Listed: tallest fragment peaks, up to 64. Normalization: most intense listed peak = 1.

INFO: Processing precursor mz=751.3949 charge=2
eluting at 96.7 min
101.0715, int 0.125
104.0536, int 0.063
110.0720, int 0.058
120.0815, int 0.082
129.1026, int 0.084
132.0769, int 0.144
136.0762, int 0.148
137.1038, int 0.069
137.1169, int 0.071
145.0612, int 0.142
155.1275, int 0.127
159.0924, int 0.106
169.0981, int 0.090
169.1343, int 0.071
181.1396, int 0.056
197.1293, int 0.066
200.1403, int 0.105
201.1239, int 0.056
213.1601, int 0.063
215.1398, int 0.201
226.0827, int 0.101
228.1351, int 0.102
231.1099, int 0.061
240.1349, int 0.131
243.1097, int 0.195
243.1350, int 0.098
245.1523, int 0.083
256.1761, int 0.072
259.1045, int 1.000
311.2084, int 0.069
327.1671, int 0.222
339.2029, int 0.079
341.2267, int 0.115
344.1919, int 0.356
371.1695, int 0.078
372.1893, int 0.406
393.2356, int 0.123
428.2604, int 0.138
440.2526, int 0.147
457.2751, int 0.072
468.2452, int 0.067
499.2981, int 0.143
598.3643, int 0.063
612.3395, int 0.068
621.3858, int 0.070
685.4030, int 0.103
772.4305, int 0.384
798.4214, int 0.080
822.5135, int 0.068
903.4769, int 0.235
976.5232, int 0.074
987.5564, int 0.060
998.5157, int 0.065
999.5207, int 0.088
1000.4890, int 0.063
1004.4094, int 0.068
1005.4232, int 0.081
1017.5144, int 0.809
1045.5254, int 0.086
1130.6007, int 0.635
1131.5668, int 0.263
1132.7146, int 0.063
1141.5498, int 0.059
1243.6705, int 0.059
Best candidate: SGNIINMSSVASSVK(+8.01)
Confidence: firm
Explained intensity: 56% | Backbone bonds with an ion: 12 of 14 | Taxon: Homo sapiens
Annotation: 259.10 is b3, 1017.51 is y10, 1130.60 is y11, 372.19 is b4, 772.43 is y8, 344.19 is a4, 903.48 is y9, 499.30 is y5, 145.06 is b2, 428.26 is y4, 155.13 is y1, 341.23 is y3, 200.14 is int. NI-CO, 685.40 is y7, 228.14 is int. NI, 137.12 is y1-H2O, 468.25 is b5-NH3, 598.36 is y6, 1000.49 is y10-NH3, 104.05 is immonium M, 231.11 is a3

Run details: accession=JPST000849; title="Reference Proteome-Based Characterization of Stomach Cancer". Sampled organism(s): Homo sapiens. The sample: strain: MKN-74; material: cells; health: stomach cancer; fraction: fraction 7. Peptides were generated by digestion with trypsin. MS2 spectra: HCD, acquired on Q Exactive.